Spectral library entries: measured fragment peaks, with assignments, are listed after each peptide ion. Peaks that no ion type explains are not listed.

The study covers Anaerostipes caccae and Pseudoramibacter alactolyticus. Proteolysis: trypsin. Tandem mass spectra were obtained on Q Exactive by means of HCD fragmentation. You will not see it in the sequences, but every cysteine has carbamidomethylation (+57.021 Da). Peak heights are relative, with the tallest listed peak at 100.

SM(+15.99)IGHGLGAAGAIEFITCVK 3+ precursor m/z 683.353
143.118 8 int(IG-28)
147.113 15 y1
157.133 9 int(AI-28)
171.113 11 int(IG)
185.128 5 int(AI)
197.128 7 int(IT-18)
215.139 14 int(IT)
228.134 11 int(GLG)
233.166 8 int(FI-28)
235.074 9 b2
242.150 6 int(LGA)
243.133 16 int(IE)
246.181 14 y2
249.123 7 int(EF-28)
261.160 6 int(FI)
262.086 7 int(TC)
277.119 5 int(EF)
361.154 6 int(TCV)
372.191 6 int(IEF-18)
390.203 6 int(IEF)
406.211 27 y3
456.222 15 b10(2+)
475.732 12 b11-18(2+)
484.734 23 b11(2+)
491.249 6 int(EFIT)
507.260 65 y4
520.257 10 b12(2+)
542.247 5 b5
599.260 5 b6
620.344 48 y5
712.346 10 b7
767.412 70 y6
769.368 7 b8
776.407 8 b9-64
822.404 9 b9-18
840.404 35 b9
878.441 17 y7-18
896.454 100 y7
904.469 10 b11-64
911.443 14 b10
942.474 7 b19-18(2+)
968.467 33 b11
975.500 22 b12-64
1009.542 26 y8
1011.501 17 a12
1021.496 5 b12-18
1039.498 86 b12
1080.570 7 y9
1137.604 14 y10
1152.586 11 b13
1281.630 9 b14
ID confidence: confident